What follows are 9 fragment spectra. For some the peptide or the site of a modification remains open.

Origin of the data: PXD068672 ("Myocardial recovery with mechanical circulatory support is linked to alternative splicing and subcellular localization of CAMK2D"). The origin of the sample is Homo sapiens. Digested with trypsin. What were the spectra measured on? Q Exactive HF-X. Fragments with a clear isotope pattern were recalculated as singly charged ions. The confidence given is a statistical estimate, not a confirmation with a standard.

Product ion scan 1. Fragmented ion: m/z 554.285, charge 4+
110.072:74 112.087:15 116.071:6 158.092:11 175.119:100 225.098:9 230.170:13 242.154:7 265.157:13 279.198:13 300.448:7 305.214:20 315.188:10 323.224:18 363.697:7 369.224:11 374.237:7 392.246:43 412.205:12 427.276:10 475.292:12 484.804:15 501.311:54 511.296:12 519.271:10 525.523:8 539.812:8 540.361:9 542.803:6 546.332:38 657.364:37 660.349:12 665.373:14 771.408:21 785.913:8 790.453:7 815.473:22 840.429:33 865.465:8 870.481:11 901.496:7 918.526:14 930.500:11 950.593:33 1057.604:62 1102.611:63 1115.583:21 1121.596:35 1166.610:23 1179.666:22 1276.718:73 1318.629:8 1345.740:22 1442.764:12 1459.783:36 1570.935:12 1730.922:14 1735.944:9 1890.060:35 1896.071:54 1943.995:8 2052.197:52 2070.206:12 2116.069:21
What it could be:
1. [TMTpro]-SHQNS[Phospho]PTELNK[TMTpro]DR (almost certain, 99%)
Source protein: Retinoblastoma-like protein 2 (RBL2, Q08999) | Observed mass: 2213.111 Da
Peak identities:
  175.119 y1 +R
  475.292 y5 2+
  539.812 y6 2+ +E
  1179.666 y7 +T
  1276.718 y8 +P
  392.246 b1 +[TMTpro]-S
  265.157 b2 2+ +H
  657.364 b3 +Q
  771.408 b4 +N
  158.092 y1-NH3
  1345.740 y9-H3PO4
  1459.783 y10-H3PO4
  511.296 b2-H2O
  840.429 b5-H3PO4
  501.311 a2
  110.072 Imm-H
  112.087 Imm-R-NH3
  305.214 whole tag

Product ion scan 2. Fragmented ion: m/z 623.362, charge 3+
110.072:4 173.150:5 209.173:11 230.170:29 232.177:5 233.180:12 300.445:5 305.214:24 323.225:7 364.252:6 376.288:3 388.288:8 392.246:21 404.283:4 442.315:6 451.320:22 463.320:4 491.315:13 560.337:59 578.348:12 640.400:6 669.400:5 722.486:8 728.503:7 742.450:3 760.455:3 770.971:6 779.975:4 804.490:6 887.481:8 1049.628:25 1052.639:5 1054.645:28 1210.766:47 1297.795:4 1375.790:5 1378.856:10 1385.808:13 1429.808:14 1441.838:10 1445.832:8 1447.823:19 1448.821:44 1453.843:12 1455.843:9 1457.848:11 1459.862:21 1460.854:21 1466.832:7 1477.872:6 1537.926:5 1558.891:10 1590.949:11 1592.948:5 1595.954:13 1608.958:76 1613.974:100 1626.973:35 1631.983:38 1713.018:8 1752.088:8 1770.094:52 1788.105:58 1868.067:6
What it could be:
1. [TMTpro]-SVS[Phospho]PTEK[TMTpro]K[TMTpro] (highly likely, 85%)
2. [TMTpro]-SVSPT[Phospho]EK[TMTpro]K[TMTpro] (less likely, 15%)
The site of the modification is ambiguous.
Source protein: Cardiomyopathy-associated protein 5 (CMYA5, Q8N3K9) | Observed mass: 1867.064 Da
Peak identities under the best match:
  451.320 y1 +K[TMTpro]
  442.315 y2 2+ +K[TMTpro]
  1210.766 y5 +PTE
  392.246 b1 +[TMTpro]-S
  491.315 b2 +V
  640.400 y6-H3PO4 2+
  1378.856 y7-H3PO4
  560.337 b3-H3PO4
  887.481 b6-H3PO4
  364.252 a1
  463.320 a2
  1868.067 precursor
  305.214 whole tag

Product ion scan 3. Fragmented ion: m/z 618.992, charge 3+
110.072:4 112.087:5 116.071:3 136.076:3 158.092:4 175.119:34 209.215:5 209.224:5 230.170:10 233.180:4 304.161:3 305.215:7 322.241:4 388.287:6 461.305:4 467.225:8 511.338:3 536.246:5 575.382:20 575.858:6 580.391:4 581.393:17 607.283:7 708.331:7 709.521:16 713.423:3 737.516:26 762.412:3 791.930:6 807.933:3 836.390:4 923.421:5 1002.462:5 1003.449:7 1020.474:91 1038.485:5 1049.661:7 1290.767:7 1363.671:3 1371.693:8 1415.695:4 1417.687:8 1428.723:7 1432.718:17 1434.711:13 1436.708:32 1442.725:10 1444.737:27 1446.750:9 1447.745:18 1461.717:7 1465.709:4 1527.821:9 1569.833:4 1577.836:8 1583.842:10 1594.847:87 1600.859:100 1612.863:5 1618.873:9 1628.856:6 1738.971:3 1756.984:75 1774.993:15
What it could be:
1. [TMTpro]-K[TMTpro]PSQTAS[Phospho]YER (almost certain, 99%)
Source protein: RelA-associated inhibitor (PPP1R13L, Q8WUF5) | Observed mass: 1853.954 Da
Peak identities:
  175.119 y1 +R
  304.161 y2 +E
  467.225 y3 +Y
  737.516 b1 +[TMTpro]-K[TMTpro]
  461.305 b3 2+ +PS
  1049.661 b4 +Q
  575.858 b5 2+ +T
  158.092 y1-NH3
  536.246 y4-H3PO4
  607.283 y5-H3PO4
  708.331 y6-H3PO4
  836.390 y7-H3PO4
  923.421 y8-H3PO4
  1020.474 y9-H3PO4
  1290.767 b7-H3PO4
  709.521 a1
  112.087 Imm-R-NH3
  136.076 Imm-Y
  305.215 whole tag

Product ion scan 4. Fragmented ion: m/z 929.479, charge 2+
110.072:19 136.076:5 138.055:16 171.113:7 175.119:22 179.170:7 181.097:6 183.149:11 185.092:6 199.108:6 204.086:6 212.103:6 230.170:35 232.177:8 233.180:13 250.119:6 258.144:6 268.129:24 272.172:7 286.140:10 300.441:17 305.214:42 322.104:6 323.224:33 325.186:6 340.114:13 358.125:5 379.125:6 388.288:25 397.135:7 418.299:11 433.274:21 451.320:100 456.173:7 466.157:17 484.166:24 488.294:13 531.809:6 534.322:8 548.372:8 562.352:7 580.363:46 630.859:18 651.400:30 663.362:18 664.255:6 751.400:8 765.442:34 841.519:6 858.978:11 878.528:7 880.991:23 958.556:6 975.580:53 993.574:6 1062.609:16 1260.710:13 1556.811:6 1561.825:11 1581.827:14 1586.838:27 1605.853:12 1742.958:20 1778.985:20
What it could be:
1. [TMTpro]-QTES[Phospho]TSFLEK[TMTpro] (about even, 55%)
2. [TMTpro]-QTESTS[Phospho]FLEK[TMTpro] (less likely, 20%)
3. [TMTpro]-QTEST[Phospho]SFLEK[TMTpro] (less likely, 20%)
The site of the modification is ambiguous.
Source protein: Proteasome subunit alpha type-6 (PSMA6, P60900) | Observed mass: 1856.943 Da
Peak identities under the best match:
  451.320 y1 +K[TMTpro]
  580.363 y2 +E
  433.274 b1 +[TMTpro]-Q
  534.322 b2 +T
  663.362 b3 +E
  562.352 y2-H2O
  305.214 whole tag

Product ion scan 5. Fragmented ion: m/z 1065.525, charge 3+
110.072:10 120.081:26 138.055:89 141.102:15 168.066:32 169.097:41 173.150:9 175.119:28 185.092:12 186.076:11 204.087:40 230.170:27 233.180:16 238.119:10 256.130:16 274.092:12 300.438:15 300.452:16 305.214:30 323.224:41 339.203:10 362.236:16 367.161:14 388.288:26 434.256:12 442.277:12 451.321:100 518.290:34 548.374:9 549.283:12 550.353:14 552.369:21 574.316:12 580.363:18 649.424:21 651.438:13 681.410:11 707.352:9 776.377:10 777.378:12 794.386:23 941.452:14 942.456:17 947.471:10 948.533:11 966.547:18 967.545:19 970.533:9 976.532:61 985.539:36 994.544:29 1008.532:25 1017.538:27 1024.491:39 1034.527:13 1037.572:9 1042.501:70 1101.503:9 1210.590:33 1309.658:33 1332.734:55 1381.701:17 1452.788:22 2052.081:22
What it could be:
1. [TMTpro]-EDTGSFTPAVAPASEPSLS[Phospho]PSTTEK[TMTpro] (highly likely, 95%)
Source protein: Cardiomyopathy-associated protein 5 (CMYA5, Q8N3K9) | Observed mass: 3193.553 Da
Peak identities:
  451.321 y1 +K[TMTpro]
  580.363 y2 +E
  681.410 y3 +T
  966.547 y6 +PST
  434.256 b1 +[TMTpro]-E
  549.283 b2 +D
  707.352 b4 +TG
  794.386 b5 +S
  941.452 b6 +F
  1042.501 b7 +T
  1210.590 b9 +PA
  1309.658 b10 +V
  948.533 y6-H2O
  518.290 y7-H3PO4 2+
  1332.734 y10-H3PO4
  776.377 b5-H2O
  1024.491 b7-H2O
  238.119 internal-PAS-H2O
  256.130 internal-PAS
  339.203 internal-PAVA
  120.081 Imm-F
  305.214 whole tag
  942.456 b6 iso1
  967.545 y6 iso1

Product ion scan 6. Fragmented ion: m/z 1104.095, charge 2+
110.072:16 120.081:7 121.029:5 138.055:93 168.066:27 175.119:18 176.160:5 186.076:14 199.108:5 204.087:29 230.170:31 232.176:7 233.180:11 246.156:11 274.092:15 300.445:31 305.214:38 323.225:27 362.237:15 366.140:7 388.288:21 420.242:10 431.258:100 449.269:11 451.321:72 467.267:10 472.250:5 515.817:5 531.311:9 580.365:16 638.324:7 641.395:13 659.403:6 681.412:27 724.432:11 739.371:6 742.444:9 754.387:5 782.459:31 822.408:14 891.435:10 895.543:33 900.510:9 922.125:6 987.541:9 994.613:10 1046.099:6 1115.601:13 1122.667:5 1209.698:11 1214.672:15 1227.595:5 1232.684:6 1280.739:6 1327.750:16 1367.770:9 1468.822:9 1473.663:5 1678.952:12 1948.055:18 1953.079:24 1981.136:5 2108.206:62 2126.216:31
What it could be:
1. [TMTpro]-GS[Phospho]PLTSASQVLTTEK[TMTpro] (almost certain, 99%)
Source protein: Cardiomyopathy-associated protein 5 (CMYA5, Q8N3K9) | Observed mass: 2206.175 Da
Peak identities:
  451.321 y1 +K[TMTpro]
  580.365 y2 +E
  681.412 y3 +T
  782.459 y4 +T
  895.543 y5 +L
  994.613 y6 +V
  1122.667 y7 +Q
  1209.698 y8 +S
  1280.739 y9 +A
  1367.770 y10 +S
  1468.822 y11 +T
  1678.952 y13 +PL
  362.237 b1 +[TMTpro]-G
  739.371 b4 +S[Phospho]PL
  431.258 b2-H3PO4
  641.395 b4-H3PO4
  742.444 b5-H3PO4
  822.408 b5-H2O
  900.510 b7-H3PO4
  987.541 b8-H3PO4
  1115.601 b9-H3PO4
  1214.672 b10-H3PO4
  1327.750 b11-H3PO4
  305.214 whole tag

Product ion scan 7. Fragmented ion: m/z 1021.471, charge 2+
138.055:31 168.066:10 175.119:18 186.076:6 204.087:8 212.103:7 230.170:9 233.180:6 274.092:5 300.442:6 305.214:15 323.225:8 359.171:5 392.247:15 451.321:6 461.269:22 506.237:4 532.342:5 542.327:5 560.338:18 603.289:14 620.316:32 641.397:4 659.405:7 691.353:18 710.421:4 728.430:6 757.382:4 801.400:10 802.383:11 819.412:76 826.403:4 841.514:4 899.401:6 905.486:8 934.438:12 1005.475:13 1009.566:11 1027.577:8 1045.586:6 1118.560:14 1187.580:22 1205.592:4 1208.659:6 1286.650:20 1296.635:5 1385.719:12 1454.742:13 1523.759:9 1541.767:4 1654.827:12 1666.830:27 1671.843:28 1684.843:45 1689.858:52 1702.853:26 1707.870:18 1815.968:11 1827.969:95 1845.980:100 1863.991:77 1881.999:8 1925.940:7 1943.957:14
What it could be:
1. [TMTpro]-SS[Phospho]VVS[Phospho]LADQAPNFSR (almost certain, 98%)
Source protein: Coiled-coil domain-containing protein 141 (CCDC141, Q6ZP82) | Observed mass: 2040.927 Da
Peak identities:
  175.119 y1 +R
  620.316 y5
  691.353 y6 +A
  819.412 y7 +Q
  934.438 y8 +D
  1005.475 y9 +A
  1118.560 y10 +L
  392.247 b1 +[TMTpro]-S
  757.382 b4 +S[Phospho]VV
  506.237 y4-NH3
  603.289 y5-NH3
  801.400 y7-H2O
  802.383 y7-NH3
  1187.580 y11-H3PO4
  1286.650 y12-H3PO4
  1385.719 y13-H3PO4
  461.269 b2-H3PO4
  560.338 b3-H3PO4
  659.405 b4-H3PO4
  826.403 b5-H3PO4
  359.171 internal-PNF
  305.214 whole tag

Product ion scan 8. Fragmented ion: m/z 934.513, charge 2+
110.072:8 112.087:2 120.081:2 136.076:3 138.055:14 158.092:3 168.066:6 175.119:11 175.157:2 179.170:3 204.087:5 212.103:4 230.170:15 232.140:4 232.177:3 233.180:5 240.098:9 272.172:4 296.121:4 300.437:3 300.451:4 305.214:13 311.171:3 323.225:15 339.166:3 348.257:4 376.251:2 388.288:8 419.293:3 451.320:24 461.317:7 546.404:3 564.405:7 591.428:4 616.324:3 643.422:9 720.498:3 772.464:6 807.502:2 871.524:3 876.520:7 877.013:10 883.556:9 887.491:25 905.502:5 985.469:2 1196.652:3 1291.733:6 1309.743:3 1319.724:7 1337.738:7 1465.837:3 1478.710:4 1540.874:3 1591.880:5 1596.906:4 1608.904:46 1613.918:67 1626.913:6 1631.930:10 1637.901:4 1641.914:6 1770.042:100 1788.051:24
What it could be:
1. [TMTpro]-RLS[Phospho]EDYGVLK[TMTpro] (almost certain, 99%)
Source protein: Peroxiredoxin-2 (PRDX2, P32119) | Observed mass: 1867.011 Da
Peak identities:
  451.320 y1 +K[TMTpro]
  564.405 y2 +L
  720.498 y4 +GV
  883.556 y5 +Y
  461.317 b1 +[TMTpro]-R
  985.469 b5
  1196.652 y8-H3PO4
  1309.743 y9-H3PO4
  643.422 b3-H3PO4
  772.464 b4-H3PO4
  887.491 b5-H3PO4
  1319.724 b9-H3PO4
  546.404 a2
  112.087 Imm-R-NH3
  136.076 Imm-Y
  305.214 whole tag

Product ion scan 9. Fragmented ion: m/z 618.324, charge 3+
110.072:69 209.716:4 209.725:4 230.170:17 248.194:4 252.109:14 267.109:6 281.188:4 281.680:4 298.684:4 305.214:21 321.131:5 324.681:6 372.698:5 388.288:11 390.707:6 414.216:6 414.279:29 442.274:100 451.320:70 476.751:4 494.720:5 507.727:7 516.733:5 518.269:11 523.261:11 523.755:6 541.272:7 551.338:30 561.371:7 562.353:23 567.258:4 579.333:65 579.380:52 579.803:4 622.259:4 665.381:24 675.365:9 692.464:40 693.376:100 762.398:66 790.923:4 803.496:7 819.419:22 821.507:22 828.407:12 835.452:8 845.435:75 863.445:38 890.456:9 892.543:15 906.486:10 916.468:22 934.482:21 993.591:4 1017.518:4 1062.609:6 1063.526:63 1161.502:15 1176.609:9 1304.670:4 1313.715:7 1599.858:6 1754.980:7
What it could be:
1. [TMTpro]-HHNS[Phospho]TAELQK[TMTpro] (more likely than not, 70%)
2. [TMTpro]-HHNST[Phospho]AELQK[TMTpro] (less likely, 30%)
The site of the modification is ambiguous.
Source protein: Multidrug resistance-associated protein 1 (ABCC1, P33527) | Observed mass: 1851.950 Da
Peak identities under the best match:
  451.320 y1 +K[TMTpro]
  579.380 y2 +Q
  692.464 y3 +L
  821.507 y4 +E
  892.543 y5 +A
  993.591 y6 +T
  442.274 b1 +[TMTpro]-H
  579.333 b2 +H
  693.376 b3 +N
  516.733 b6 2+ +S[Phospho]TA
  1161.502 b7 +E
  561.371 y2-H2O
  562.353 y2-NH3
  281.680 y2-NH3 2+
  803.496 y4-H2O
  1062.609 y7-H3PO4
  1313.715 y9-H3PO4
  675.365 b3-H2O
  762.398 b4-H3PO4
  863.445 b5-H3PO4
  934.482 b6-H3PO4
  507.727 b6-H2O 2+
  1063.526 b7-H3PO4
  1176.609 b8-H3PO4
  1304.670 b9-H3PO4
  414.279 a1
  551.338 a2
  665.381 a3
  252.109 internal-HN
  110.072 Imm-H
  305.214 whole tag